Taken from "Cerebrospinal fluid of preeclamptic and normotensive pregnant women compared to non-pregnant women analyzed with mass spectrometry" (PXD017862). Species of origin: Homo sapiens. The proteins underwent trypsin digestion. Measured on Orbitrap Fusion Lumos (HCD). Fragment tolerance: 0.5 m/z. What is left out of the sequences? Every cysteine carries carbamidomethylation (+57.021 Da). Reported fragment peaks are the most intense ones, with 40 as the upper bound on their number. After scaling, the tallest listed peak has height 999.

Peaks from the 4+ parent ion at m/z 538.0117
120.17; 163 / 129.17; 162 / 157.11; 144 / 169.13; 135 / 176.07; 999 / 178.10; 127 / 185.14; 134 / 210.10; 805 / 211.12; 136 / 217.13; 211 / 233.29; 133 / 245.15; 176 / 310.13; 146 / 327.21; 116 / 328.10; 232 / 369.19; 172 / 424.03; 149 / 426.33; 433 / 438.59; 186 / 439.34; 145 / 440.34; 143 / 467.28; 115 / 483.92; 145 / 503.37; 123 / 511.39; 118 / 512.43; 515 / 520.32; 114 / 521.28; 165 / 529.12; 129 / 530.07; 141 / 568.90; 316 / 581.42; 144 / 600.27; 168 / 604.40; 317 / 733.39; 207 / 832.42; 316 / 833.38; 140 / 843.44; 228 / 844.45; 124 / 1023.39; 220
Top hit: IFFHLNAVALGDGGHYTCR[Deamidated]
Confidence: 70%
Observed mass: 2148.018 Da
Fragment annotation:
* 176.07 = y1
* 600.27 = y4
* 369.19 = y5++
* 426.33 = y7++
* 483.92 = y8++
* 1023.39 = y9
* 512.43 = y9++
* 568.90 = y10++
* 604.40 = y11++
* 581.42 = y16+++
* 843.44 = b7
* 503.37 = y9-H2O++
* 233.29 = a2
* 120.17 = imm F
* 844.45 = b7 13C